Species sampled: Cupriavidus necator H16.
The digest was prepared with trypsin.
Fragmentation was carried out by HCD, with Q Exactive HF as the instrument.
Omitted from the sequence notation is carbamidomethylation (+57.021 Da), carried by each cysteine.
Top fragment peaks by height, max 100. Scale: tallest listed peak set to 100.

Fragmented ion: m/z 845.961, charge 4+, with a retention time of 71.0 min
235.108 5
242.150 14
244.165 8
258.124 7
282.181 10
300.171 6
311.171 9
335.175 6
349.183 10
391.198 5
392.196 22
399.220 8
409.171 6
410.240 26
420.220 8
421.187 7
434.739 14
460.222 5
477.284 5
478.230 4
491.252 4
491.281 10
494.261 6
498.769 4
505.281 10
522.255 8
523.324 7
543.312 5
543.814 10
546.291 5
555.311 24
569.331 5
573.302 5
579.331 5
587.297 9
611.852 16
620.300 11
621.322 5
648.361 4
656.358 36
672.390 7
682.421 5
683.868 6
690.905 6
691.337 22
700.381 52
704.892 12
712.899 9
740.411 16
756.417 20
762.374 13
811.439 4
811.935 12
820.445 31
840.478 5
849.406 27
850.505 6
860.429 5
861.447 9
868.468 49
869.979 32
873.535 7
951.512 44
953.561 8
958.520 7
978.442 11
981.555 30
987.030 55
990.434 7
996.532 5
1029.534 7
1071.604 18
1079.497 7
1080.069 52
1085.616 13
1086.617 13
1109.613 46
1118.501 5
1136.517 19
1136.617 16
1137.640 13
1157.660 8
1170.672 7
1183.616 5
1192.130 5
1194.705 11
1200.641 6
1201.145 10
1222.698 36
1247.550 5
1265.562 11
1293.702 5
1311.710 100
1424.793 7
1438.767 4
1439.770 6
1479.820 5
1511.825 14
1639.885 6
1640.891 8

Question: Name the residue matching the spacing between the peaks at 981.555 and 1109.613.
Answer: The match is glutamine (Q): gap 128.058, residue mass 128.059.

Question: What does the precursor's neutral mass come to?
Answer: Using (m/z − 1.00728) × 4, the mass is 3379.815 Da.

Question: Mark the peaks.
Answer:
m/z 335.18: y3 +MGK
m/z 392.20: y4 +G
m/z 505.28: y5 +I
m/z 873.54: y8 +RVI
m/z 1085.62: y10 +PD
m/z 543.31: y10^2
m/z 1311.71: y12 +PE
m/z 656.36: y12^2
m/z 1424.79: y13 +I
m/z 712.90: y13^2
m/z 1511.83: y14 +S
m/z 756.42: y14^2
m/z 1639.89: y15 +Q
m/z 820.45: y15^2
m/z 869.98: y16^2 +V
m/z 951.51: y17^2 +Y
m/z 987.03: y18^2 +A
m/z 1080.07: y19^2 +W
m/z 1136.62: y20^2 +L
m/z 1200.64: y21^2 +Q
m/z 587.30: b5
m/z 700.38: b6 +L
m/z 399.22: b7^2 +P
m/z 868.47: b8 +A
m/z 434.74: b8^2
m/z 981.56: b9 +L
m/z 491.28: b9^2
m/z 1109.61: b10 +Q
m/z 555.31: b10^2
m/z 1222.70: b11 +L
m/z 611.85: b11^2
m/z 704.89: b12^2 +W
m/z 1479.82: b13 +A
m/z 740.41: b13^2
m/z 1438.77: b25^2
m/z 1293.70: y12-H2O
m/z 811.44: y15-H2O^2
m/z 811.94: y15-NH3^2
m/z 1192.13: y21-NH3^2
m/z 672.39: a6
m/z 840.48: a8
m/z 953.56: a9
m/z 1194.71: a11
m/z 235.11: internal AY
m/z 242.15: internal LQ
m/z 258.12: internal WA
m/z 282.18: internal LPA
m/z 300.17: internal LW
m/z 391.20: internal YVQ
m/z 410.24: internal PALQ
m/z 421.19: internal WAY
m/z 478.23: internal YVQS
m/z 523.32: internal PALQL
m/z 1086.62: y10+i
m/z 1201.15: y21^2+i
m/z 1640.89: y15+i

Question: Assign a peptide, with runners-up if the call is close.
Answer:
#1 MREGLLPALQLWAYVQSIPEPDRVIIGMGK (99%)

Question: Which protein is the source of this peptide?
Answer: Amino acid aldolase or racemase (H16_B1211, Q0K1X3), residues 303 to 332.

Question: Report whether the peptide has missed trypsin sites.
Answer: Yes, 2: after R2 and R23.